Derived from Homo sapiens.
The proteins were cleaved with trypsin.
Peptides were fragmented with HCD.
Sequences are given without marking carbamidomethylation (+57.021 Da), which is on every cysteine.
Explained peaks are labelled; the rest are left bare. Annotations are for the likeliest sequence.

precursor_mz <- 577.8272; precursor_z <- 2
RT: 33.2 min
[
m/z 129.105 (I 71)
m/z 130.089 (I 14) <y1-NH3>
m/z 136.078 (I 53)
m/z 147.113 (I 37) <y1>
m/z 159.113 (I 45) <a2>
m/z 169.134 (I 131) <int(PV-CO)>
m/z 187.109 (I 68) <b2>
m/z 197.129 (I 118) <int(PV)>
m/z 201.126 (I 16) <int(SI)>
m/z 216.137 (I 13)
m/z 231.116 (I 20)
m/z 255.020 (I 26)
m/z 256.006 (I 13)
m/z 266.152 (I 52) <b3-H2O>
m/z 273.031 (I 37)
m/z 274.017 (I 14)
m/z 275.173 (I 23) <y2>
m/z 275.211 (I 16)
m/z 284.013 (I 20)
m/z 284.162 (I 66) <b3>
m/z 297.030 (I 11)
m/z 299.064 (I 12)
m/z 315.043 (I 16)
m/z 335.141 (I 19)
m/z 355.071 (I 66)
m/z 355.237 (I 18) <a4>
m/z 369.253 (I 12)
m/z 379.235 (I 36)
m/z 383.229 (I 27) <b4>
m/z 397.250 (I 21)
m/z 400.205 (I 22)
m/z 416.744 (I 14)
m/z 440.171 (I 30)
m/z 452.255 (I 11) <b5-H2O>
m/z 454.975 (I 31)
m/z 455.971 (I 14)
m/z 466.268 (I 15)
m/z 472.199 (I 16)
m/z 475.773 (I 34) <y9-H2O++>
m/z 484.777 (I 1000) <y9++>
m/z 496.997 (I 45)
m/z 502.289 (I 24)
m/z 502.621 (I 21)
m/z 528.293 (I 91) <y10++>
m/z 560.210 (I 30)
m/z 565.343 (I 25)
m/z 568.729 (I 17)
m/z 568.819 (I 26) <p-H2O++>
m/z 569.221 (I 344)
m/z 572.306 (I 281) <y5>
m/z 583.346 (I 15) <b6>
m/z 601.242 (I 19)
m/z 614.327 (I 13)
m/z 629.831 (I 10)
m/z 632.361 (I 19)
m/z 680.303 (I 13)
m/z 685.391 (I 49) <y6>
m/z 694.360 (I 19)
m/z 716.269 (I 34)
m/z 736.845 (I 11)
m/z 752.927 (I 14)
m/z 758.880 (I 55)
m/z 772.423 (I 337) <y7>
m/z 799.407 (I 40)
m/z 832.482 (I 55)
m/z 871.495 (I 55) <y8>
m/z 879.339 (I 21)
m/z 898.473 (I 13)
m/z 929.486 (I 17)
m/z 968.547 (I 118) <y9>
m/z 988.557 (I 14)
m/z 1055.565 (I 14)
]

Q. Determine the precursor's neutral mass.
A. 1153.640 Da, found by subtracting 1.00728 from the m/z and multiplying the difference by 2.

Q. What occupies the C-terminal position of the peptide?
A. Lysine, symbol K.

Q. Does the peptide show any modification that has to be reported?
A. No.

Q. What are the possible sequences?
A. VSPVSIPAEQK
Assignment confidence: 0.99
Alternatives: none close

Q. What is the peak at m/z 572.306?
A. Ion: y5. m/z: 572.306. Corresponds to the last 5 residues (PAEQK), charge 1+.

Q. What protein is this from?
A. Centrosome-associated protein ALMS1 (ALMS1, Q8TCU4), residues 1967 to 1977.